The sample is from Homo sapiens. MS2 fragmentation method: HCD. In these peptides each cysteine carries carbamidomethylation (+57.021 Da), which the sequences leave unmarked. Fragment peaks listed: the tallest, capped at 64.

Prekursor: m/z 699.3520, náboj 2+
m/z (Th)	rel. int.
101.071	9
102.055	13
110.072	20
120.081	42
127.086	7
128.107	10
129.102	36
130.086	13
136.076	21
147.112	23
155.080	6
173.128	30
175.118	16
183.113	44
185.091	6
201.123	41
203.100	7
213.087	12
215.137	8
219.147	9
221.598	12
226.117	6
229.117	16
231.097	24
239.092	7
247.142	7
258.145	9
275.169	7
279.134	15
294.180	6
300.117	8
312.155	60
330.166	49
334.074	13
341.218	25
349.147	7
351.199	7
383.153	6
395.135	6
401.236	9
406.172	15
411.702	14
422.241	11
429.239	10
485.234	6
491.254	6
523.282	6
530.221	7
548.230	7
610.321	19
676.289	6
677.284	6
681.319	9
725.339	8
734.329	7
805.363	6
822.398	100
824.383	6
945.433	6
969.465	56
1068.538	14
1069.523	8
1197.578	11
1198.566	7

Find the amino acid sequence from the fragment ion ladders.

The precursor m/z of 699.3520 at charge 2+ translates to a neutral mass of 1396.689 Da.

y ladder as read from the C-terminus, with water plus a proton (19.018) as the base:
y1 147.112: +128.094 = K
y2 275.169: +128.057 = Q
y3 422.241: +147.072 = F
y4 523.282: +101.041 = T
y5 610.321: +87.039 = S
y6 725.339: +115.018 = D
y7 822.398: +97.059 = P
y8 969.465: +147.067 = F
y9 1068.538: +99.073 = V
y10 1197.578: +129.040 = E
Last y ion to whole peptide (MH+): 200.12 = a gap, perhaps L/I + S, or T + V

b series from the N-terminal end, starting value H+ (1.007):
b2 201.123: +200.116 = a gap, perhaps L/I + S, or T + V
b3 330.166: +129.043 = E
b4 429.239: +99.073 = V

Reading, N- to C-terminus: (200.116 Da)EVFPDSTFQK (unresolved stretches are given as masses).

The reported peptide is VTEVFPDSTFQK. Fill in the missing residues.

- VT: calculated 200.116, observed 200.116
Whole peptide: calculated 1396.687 Da, measured 1396.689.

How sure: almost certain, 99%
Fragment annotation: 147.112 (y1+), 275.169 (y2+), 422.241 (y3+), 523.282 (y4+), 610.321 (y5+), 725.339 (y6+), 822.398 (y7+), 411.702 (y7++), 969.465 (y8+), 485.234 (y8++), 1068.538 (y9+), 1197.578 (y10+), 201.123 (b2+), 330.166 (b3+), 429.239 (b4+), 129.102 (y1-H2O+), 130.086 (y1-NH3+), 258.145 (y2-NH3+), 805.363 (y7-NH3+), 183.113 (b2-H2O+), 312.155 (b3-H2O+), 173.128 (a2+), 401.236 (a4+), 185.091 (PD-CO internal), 203.100 (TE-CO internal), 213.087 (PD internal), 219.147 (VF-CO internal), 229.117 (EV internal), 231.097 (TE internal), 247.142 (VF internal), 300.117 (PDS internal), 676.289 (PDSTFQ internal), 101.071 (Q immonium), 102.055 (E immonium), 120.081 (F immonium)